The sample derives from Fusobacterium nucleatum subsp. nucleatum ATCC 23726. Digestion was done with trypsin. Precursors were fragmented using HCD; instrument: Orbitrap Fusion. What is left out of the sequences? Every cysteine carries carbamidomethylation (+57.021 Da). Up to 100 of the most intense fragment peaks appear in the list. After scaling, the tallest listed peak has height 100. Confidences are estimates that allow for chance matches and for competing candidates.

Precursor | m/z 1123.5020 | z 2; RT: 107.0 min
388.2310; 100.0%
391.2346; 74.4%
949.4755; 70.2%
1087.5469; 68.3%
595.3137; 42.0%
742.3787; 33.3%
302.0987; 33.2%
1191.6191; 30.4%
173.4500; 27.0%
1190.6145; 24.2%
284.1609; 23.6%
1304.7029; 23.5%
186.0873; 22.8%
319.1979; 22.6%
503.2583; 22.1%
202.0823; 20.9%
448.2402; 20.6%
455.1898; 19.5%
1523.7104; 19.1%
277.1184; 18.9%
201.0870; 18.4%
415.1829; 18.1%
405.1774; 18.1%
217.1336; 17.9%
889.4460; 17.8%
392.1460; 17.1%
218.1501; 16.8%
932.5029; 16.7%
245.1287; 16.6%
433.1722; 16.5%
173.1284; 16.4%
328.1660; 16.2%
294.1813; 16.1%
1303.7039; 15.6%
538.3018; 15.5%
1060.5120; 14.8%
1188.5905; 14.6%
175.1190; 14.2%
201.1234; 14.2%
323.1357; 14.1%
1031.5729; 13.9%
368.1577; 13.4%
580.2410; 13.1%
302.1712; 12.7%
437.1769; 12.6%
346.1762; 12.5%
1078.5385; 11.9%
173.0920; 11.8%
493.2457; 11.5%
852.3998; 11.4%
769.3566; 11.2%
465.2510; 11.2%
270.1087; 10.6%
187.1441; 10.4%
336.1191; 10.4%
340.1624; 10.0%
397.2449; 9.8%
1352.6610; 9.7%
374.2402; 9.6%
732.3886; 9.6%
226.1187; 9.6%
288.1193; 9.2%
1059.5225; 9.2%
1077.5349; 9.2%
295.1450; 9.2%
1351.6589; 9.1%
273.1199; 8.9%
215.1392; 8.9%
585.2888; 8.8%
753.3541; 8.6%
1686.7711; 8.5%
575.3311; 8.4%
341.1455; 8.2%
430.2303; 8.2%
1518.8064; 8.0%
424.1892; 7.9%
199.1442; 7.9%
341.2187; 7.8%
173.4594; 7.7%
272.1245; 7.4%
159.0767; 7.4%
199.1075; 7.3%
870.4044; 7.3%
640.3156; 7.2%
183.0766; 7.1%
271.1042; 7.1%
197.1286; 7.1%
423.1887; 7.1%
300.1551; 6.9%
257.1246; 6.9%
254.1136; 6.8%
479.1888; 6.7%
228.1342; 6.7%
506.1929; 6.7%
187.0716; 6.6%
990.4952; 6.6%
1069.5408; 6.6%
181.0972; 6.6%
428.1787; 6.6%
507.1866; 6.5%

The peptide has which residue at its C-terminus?
That is lysine (K).

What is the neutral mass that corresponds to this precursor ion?
The neutral mass is 2244.989 Da, from (m/z − 1.00728) × 2.

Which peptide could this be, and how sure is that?
  EAANSSYGDYTPTFFFETAK (confidence 99%)

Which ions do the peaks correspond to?
173.09 is a2, 183.08 is b2-H2O, 201.09 is b2, 201.12 is y2-NH3, 218.15 is y2, 254.11 is b3-H2O, 257.12 is internal AAN, 272.12 is b3, 273.12 is internal ANS, 300.16 is internal TPT, 302.17 is y3-NH3, 319.20 is y3, 328.17 is internal PTF-H2O, 336.12 is internal YGD, 346.18 is internal PTF, 368.16 is b4-H2O, 424.19 is internal FFE, 430.23 is y4-H2O, 448.24 is y4, 455.19 is b5-H2O, 493.25 is internal PTFF, 595.31 is y5, 640.32 is internal PTFFF, 742.38 is y6, 753.35 is y13-H2O^2, 769.36 is internal PTFFFE, 889.45 is y7, 990.50 is y8, 1069.54 is y9-H2O, 1087.55 is y9, 1188.59 is y10, 1351.66 is y11, 1352.66 is y11+i, 1523.71 is y13, 1686.77 is y14
Apparently also in the isolation window: ETGYFEDVILQPVSYDGGVR, 2+, precursor 1122.55. Ions: 175.12 is y1, 288.12 is b3, 388.23 is y4, 503.26 is y5, 949.48 is y9, 1077.53 is y10, 1190.61 is y11, 1303.70 is y12